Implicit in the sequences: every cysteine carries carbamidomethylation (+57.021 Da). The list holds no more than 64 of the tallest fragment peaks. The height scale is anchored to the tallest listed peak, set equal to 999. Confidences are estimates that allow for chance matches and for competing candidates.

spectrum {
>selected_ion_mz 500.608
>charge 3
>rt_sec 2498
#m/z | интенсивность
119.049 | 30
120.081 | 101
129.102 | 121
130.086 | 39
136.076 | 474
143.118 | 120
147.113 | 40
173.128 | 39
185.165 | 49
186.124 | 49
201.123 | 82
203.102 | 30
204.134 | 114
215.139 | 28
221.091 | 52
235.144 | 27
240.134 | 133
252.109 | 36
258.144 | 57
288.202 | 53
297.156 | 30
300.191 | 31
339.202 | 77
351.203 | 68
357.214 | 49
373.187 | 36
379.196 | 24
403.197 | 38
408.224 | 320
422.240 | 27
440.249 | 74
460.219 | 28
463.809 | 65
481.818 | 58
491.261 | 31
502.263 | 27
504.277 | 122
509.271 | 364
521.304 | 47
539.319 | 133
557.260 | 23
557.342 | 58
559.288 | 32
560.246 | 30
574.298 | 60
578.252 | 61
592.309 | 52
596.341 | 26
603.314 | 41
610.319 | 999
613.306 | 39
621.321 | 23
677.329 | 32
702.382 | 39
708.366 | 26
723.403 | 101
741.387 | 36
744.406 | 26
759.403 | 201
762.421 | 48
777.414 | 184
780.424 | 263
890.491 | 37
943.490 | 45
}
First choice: EKTVVYGITTGFGK (80%); EKVTVYGITTGFGK (15%)
Peaks accounted for for the first candidate:
  120.08 imm(F)
  129.10 y1-18
  130.09 y1-17
  136.08 imm(Y)
  147.11 y1
  173.13 internal TV-28
  186.12 y2-18
  201.12 internal TV
  203.10 internal TT
  204.13 y2
  215.14 internal IT
  221.09 internal YG
  240.13 b2-18
  258.14 b2
  300.19 internal TVV
  351.20 y3
  408.22 y4
  440.25 b4-18
  491.26 y5-18
  509.27 y5
  539.32 b5-18
  592.31 y6-18
  610.32 y6
  702.38 b6-18
  723.40 y7
  759.40 b7-18
  762.42 y8-18
  777.41 b7
  780.42 y8
  890.49 b8
  943.49 y9

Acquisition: Species: Homo sapiens. Digestion: trypsin. Fragmentation was carried out by HCD.